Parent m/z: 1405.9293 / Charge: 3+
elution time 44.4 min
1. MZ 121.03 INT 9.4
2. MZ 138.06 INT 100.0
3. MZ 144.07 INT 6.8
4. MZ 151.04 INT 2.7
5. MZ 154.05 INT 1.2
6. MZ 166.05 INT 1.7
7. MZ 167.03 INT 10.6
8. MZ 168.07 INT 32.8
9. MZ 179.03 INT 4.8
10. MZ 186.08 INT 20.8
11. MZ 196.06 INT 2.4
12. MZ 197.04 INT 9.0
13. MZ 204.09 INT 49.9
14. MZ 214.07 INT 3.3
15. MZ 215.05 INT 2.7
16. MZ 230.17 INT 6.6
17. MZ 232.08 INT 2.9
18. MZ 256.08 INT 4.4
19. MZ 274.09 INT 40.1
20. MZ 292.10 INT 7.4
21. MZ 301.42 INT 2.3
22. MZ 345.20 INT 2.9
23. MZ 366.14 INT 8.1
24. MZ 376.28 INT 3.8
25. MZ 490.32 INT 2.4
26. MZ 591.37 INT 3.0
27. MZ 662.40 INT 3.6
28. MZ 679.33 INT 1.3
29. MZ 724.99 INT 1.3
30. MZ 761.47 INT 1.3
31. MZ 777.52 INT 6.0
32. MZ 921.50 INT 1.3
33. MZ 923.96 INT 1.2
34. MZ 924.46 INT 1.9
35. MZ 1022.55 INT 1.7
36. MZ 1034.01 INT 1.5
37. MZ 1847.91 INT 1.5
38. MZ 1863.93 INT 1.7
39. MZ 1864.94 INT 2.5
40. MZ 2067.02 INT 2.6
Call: [TMT6plex]-DYGNYTC[Carbamidomethyl]VATNK[TMT6plex], glycosylated (about 2352 Da of glycan, composition uncertain)
P(correct): 0.90
Assigned peaks: 376.28 y1 | 490.32 y2 | 591.37 y3 | 662.40 y4 | 761.47 y5 | 921.50 y6 | 1022.55 y7 | 345.20 b1 | 679.33 b4 | 138.06 oxonium HexNAc fragment | 144.07 oxonium HexNAc fragment | 168.07 oxonium HexNAc-2H2O | 186.08 oxonium HexNAc-H2O | 204.09 oxonium HexNAc | 274.09 oxonium NeuAc-H2O | 292.10 oxonium NeuAc | 366.14 oxonium HexHexNAc | 1034.01 Y1^2 | 1863.93 Y0 | 2067.02 Y1 | 230.17 intact tag | 1864.94 Y0 M+1

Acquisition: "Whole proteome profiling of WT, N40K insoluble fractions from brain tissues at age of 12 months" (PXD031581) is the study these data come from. This sample is of Mus musculus origin. Proteins were proteolysed with trypsin. Recorded with HCD fragmentation (instrument: Q Exactive HF).